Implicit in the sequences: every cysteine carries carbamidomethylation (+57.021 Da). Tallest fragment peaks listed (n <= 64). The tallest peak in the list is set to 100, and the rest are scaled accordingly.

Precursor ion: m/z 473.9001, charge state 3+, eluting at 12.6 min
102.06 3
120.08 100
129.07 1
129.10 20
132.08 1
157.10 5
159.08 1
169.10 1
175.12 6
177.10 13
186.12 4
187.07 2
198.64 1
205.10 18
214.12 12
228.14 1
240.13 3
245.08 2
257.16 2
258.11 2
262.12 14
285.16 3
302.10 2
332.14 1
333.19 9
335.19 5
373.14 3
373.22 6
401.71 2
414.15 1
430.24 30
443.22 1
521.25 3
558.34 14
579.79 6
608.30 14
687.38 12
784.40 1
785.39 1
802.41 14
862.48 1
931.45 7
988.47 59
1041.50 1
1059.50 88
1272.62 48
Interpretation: FGGVAGEDEKGPTR
Confidence in the match: very high
Runners-up: none
Modifications: none
Chemical formula: C60H94N18O22
Calculated mass: 1418.6790 Da
Error: -0.4 ppm
Intensity explained: 96%
Backbone bonds with an ion: 12 of 13
Protein's organism: Sordaria macrospora
Observed mass: 1418.678 Da
Fragment ions:
102.06 3 Imm-E
120.08 100 Imm-F
129.07 1 int(AG)
129.10 20 int(GV-CO)
132.08 1 ?
157.10 5 int(GV)
159.08 1 int(GE-CO)
169.10 1 ?
175.12 6 y1
177.10 13 a2
186.12 4 int(KG)
187.07 2 int(GE)
198.64 1 ?
205.10 18 b2
214.12 12 int(GGV)
228.14 1 int(GVA)
240.13 3 ?
245.08 2 int(ED)
257.16 2 ?
258.11 2 int(AGE)
262.12 14 b3
285.16 3 int(GGVA)
302.10 2 int(GED)
332.14 1 ?
333.19 9 ?
335.19 5 y6-H2O^2
373.14 3 int(AGED)
373.22 6 y3
401.71 2 y7^2
414.15 1 ?
430.24 30 y4
443.22 1 ?
521.25 3 y10-H2O^2
558.34 14 y5
579.79 6 y11^2
608.30 14 y12^2
687.38 12 y6
784.40 1 y7-H2O
785.39 1 ?
802.41 14 y7
862.48 1 ?
931.45 7 y8
988.47 59 y9
1041.50 1 y10-H2O
1059.50 88 y10
1272.62 48 y13

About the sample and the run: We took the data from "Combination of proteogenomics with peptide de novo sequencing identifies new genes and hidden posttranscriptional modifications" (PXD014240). Source organism: Sordaria macrospora. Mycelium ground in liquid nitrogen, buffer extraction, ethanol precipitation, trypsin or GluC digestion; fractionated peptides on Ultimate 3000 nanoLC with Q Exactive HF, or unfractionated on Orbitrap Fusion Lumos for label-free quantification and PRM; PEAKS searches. Experimental condition: strain: R19027 (wild type); genotype: wild type; genome: PRJNA391581; material: mycelium; time: 7 days; medium: BMM liquid medium; method: trypsin digestion, pH 8. Enzymatic digestion was performed using trypsin.